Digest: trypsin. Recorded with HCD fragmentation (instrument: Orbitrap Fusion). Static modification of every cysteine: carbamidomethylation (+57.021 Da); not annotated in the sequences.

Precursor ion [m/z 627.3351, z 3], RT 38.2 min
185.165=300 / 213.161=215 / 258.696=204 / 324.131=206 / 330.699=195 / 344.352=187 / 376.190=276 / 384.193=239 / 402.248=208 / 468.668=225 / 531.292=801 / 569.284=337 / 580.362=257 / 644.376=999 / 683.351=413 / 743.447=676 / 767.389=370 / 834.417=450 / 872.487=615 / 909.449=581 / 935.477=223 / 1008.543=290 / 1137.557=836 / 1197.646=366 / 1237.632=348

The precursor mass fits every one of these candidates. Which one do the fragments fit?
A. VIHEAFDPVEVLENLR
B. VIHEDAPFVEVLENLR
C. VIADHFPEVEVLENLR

Answer: C
Count the b and y ions that match: 10 for A, 10 for B and 12 for C.

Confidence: very strong
Fragment matches:
y(5)+	644.376
b(10)+	1137.557
y(4)+	531.292
y(6)+	743.447
y(7)+	872.487
b(8)+	909.449
y(14)++	834.417
b(6)+	683.351
y(10)+	1197.646
b(10)++	569.284
a(2)+	185.165
b(2)+	213.161
y(3)+	402.248
int ADH	324.131